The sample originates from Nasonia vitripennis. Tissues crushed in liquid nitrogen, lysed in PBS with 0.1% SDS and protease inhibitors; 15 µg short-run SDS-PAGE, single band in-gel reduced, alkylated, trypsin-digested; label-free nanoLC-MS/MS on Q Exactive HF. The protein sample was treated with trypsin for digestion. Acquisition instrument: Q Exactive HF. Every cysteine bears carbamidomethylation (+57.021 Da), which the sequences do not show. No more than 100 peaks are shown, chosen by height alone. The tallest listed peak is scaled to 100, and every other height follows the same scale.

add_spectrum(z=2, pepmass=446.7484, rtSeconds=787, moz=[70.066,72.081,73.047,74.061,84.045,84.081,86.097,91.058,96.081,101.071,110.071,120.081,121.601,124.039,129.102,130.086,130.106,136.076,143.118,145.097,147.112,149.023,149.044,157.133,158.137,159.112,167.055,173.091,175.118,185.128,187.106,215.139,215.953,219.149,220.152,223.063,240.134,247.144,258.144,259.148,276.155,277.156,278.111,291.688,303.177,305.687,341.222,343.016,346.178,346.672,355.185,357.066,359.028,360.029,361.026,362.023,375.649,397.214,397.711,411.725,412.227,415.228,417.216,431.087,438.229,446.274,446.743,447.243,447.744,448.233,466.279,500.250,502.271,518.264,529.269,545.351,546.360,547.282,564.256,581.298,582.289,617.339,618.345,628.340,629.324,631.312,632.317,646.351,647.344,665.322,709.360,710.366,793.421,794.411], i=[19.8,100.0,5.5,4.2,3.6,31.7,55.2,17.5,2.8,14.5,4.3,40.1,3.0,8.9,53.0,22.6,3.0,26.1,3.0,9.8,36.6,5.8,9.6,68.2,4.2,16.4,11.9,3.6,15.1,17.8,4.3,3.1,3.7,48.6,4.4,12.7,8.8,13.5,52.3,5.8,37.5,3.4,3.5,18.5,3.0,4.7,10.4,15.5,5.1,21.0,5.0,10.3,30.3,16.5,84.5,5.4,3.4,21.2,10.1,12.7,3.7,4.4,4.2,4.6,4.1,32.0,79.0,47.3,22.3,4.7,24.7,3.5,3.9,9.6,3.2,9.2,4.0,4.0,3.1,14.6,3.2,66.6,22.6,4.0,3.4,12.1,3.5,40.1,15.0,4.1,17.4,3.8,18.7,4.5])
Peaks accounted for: 72.08 = imm. V | 617.34 = b5 | 129.10 = y1-H2O | 258.14 = y2-H2O | 219.15 = a2 | 120.08 = imm. F | 646.35 = y5 | 276.16 = y2 | 147.11 = y1 | 84.08 = imm. K-NH3 | 130.09 = y1-NH3 | 618.35 = b5 iso1 | 397.21 = y6++ | 793.42 = y6 | 247.14 = b2 | 259.15 = y2-H2O iso1 | 220.15 = a2 iso1 | 438.23 = precursor-NH3++ | 628.34 = y5-H2O | 547.28 = y4 | 84.05 = imm. E-H2O | 277.16 = y2 iso1 | 629.32 = y5-NH3 | 529.27 = y4-H2O | 130.11 = y1-H2O iso1
Match: VFVRDEK, 0.99
Modified residues: none | Chemical formula: C40H65N11O12 | Theoretical neutral mass: 891.4814 Da | Backbone bonds with an ion: 5 of 6 | From protein: NAD(P)-binding domain-containing protein (100113525, A0A7M7G0W5) | Organism: Nasonia vitripennis | Order not shown by the fragments: R4-D5